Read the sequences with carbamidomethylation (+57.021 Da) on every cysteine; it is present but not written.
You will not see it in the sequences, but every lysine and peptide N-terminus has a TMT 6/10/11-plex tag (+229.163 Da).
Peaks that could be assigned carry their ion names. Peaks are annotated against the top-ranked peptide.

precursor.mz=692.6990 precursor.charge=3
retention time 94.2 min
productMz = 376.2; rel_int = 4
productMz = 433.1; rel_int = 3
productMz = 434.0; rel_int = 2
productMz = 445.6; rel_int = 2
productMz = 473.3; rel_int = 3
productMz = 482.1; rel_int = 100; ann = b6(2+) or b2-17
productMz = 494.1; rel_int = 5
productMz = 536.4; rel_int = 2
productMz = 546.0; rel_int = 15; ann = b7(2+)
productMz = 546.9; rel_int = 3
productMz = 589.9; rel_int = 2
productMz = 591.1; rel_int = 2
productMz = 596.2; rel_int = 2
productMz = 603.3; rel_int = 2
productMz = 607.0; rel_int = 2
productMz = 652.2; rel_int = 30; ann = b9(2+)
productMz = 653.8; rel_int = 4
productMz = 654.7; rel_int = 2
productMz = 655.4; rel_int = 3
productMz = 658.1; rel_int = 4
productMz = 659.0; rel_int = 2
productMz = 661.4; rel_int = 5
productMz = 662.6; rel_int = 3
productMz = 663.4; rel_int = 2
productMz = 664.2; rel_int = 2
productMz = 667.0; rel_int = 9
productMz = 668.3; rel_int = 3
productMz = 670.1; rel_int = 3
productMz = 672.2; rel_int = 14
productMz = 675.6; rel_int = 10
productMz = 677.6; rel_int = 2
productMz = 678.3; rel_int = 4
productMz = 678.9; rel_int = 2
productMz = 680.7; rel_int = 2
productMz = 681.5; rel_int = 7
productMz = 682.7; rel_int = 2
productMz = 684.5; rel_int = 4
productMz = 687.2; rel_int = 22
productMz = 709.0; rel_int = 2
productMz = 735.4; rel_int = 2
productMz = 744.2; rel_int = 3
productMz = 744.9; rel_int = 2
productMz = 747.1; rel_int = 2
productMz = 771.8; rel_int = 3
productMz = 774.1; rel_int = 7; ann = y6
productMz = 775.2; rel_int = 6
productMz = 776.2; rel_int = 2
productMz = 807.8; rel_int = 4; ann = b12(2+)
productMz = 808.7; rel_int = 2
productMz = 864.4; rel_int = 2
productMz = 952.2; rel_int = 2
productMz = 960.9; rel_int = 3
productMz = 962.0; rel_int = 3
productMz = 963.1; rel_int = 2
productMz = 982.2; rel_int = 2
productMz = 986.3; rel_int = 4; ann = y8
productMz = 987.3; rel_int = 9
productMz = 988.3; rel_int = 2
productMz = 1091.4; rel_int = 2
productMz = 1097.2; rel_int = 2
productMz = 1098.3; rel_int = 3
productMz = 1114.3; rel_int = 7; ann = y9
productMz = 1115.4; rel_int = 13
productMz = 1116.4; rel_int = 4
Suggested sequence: RLNFSDQPDLAQWTR, 0.99
PTMs: only the fixed ones; Molecular formula: C89[13C]4H143N26[15N]O27; Monoisotopic mass: 2075.0751 Da; Mass error: +0.0 ppm; Share of listed intensity explained: 44%; Species: Mus musculus; Neutral mass: 2075.075 Da; Stretches of unproven order: R1-D6, P8-D9, L10-Q12, W13-R15

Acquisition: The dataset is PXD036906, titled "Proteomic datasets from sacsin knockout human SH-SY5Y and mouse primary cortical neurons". The sample was taken from Mus musculus. The proteins underwent trypsin digestion. Fragmentation = CID. Expect fragment mass errors of up to 0.5 m/z.